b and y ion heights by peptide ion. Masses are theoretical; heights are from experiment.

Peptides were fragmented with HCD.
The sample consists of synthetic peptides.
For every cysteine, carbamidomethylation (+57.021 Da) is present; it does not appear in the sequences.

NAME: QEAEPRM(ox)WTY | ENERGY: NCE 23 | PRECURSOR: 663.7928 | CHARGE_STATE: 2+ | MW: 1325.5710
m/e, INTENSITY, annotation
182.081, 2656, y1
258.108, 2280, b2
283.129, 2463, y2
329.146, 1238, b3
435.202, 1420, y6^2
458.188, 1505, b4
469.208, 296, y3
499.724, 468, y7^2
522.732, 477, b8^2
535.242, 272, y8^2
573.256, 2720, b9^2
616.244, 213, y4
772.345, 313, y5
858.377, 295, b7
869.397, 10000, y6
998.440, 1580, y7
1044.457, 966, b8
1069.477, 4678, y8
1198.520, 553, y9
//

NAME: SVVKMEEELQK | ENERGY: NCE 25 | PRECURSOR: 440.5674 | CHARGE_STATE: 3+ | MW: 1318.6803
m/e, INTENSITY, annotation
147.113, 441, y1
187.108, 1837, b2
275.171, 171, y2
388.255, 322, y3
517.298, 470, y4
517.763, 2163, y8^2
567.297, 10000, y9^2
616.831, 623, y10^2
646.341, 555, y5
674.354, 61, b6
775.383, 706, y6
803.397, 53, b7
906.424, 3230, y7
1034.519, 195, y8
//

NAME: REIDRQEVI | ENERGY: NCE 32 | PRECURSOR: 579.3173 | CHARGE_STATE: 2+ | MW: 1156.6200
m/e, INTENSITY, annotation
132.102, 1061, y1
231.170, 912, y2
286.151, 925, b2
335.685, 1400, b5^2
399.235, 534, b3
399.714, 865, b6^2
464.236, 6431, b7^2
488.271, 293, y4
513.770, 2888, b8^2
514.262, 10000, b4
644.373, 5430, y5
670.363, 1155, b5
759.400, 864, y6
872.484, 1604, y7
1001.526, 1630, y8
//

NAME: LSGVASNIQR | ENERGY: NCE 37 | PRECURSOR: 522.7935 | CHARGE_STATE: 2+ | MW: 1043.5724
m/e, INTENSITY, annotation
175.119, 1412, y1
201.123, 1510, b2
258.145, 1058, b3
303.178, 615, y2
344.690, 42, y6^2
357.213, 132, b4
416.262, 523, y3
428.250, 20, b5
530.305, 878, y4
617.337, 4006, y5
629.325, 131, b7
688.374, 10000, y6
787.442, 974, y7
844.464, 5308, y8
931.496, 4333, y9
//

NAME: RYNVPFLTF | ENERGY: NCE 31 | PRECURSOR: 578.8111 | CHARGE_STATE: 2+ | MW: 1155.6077
m/e, INTENSITY, annotation
166.086, 3926, y1
267.134, 5620, y2
315.672, 1184, b5^2
434.215, 793, b3
496.272, 746, b8^2
533.283, 5996, b4
624.339, 355, y5
630.336, 229, b5
777.404, 10000, b6
890.488, 7251, b7
991.536, 1277, b8
//

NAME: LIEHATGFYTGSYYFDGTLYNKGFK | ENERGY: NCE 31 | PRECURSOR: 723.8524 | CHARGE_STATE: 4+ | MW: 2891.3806
m/e, INTENSITY, annotation
147.113, 3193, y1
227.175, 2056, b2
294.181, 756, y2
351.203, 1970, y3
356.218, 438, b3
435.229, 811, b8^2
479.298, 999, y4
493.277, 1346, b4
514.282, 2155, y9^2
516.761, 452, b9^2
564.314, 1671, b5
567.285, 1388, b10^2
571.796, 1190, y10^2
593.341, 2024, y5
639.312, 883, b12^2
645.330, 3672, y11^2
665.362, 1360, b6
722.383, 3359, b7
726.862, 5957, y12^2
756.404, 4583, y6
808.393, 3010, y13^2
851.909, 2668, y14^2
869.452, 10000, b8
880.420, 8228, y15^2
930.944, 4280, y16^2
970.536, 970, y8
1027.557, 2830, y9
1032.515, 3030, b9
1142.584, 3618, y10
1289.652, 3091, y11
1452.716, 1117, y12
//

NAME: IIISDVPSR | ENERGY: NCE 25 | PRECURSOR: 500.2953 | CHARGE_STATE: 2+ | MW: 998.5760
m/e, INTENSITY, annotation
175.119, 89, y1
227.175, 5454, b2
340.259, 445, b3
359.204, 828, y3
387.211, 706, y7^2
427.292, 126, b4
443.753, 226, y8^2
458.272, 1351, y4
542.318, 104, b5
573.299, 1177, y5
641.387, 57, b6
660.331, 4370, y6
773.415, 10000, y7
886.499, 558, y8
//

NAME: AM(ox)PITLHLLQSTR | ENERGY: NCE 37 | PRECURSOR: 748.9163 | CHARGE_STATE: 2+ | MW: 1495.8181
m/e, INTENSITY, annotation
175.119, 4272, y1
219.080, 3335, b2
276.167, 609, y2
363.199, 1245, y3
427.746, 3059, y7^2
491.257, 2314, y4
530.264, 526, b5
534.812, 1602, y9^2
591.354, 472, y10^2
604.341, 4583, y5
639.880, 2693, y11^2
717.425, 6655, y6
854.484, 10000, y7
967.568, 4290, y8
1068.616, 8481, y9
1181.700, 1787, y10
1278.753, 9165, y11
//

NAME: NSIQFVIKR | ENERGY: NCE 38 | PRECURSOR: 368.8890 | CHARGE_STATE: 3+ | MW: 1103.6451
m/e, INTENSITY, annotation
175.119, 10000, y1
202.082, 188, b2
258.187, 237, y4^2
303.214, 2118, y2
331.721, 327, y5^2
416.298, 3303, y3
515.366, 1882, y4
662.435, 2651, y5
790.493, 803, y6
//

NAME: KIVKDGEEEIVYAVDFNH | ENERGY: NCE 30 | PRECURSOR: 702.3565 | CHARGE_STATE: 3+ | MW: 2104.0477
m/e, INTENSITY, annotation
156.077, 4487, y1
242.186, 490, b2
270.120, 2700, y2
316.145, 110, y5^2
341.255, 2183, b3
385.724, 136, b7^2
417.188, 2289, y3
433.196, 839, y7^2
450.245, 431, b8^2
469.350, 475, b4
482.730, 217, y8^2
514.767, 5356, b9^2
532.215, 4014, y4
571.309, 4900, b10^2
620.843, 2083, b11^2
631.283, 5312, y5
641.398, 119, b6
702.321, 10000, y6
737.893, 316, b13^2
770.441, 478, b7
865.384, 8149, y7
882.907, 87, y15^2
899.483, 606, b8
932.442, 291, y16^2
964.452, 2688, y8
1028.526, 3386, b9
1077.536, 287, y9
1141.610, 2302, b10
1240.678, 984, b11
//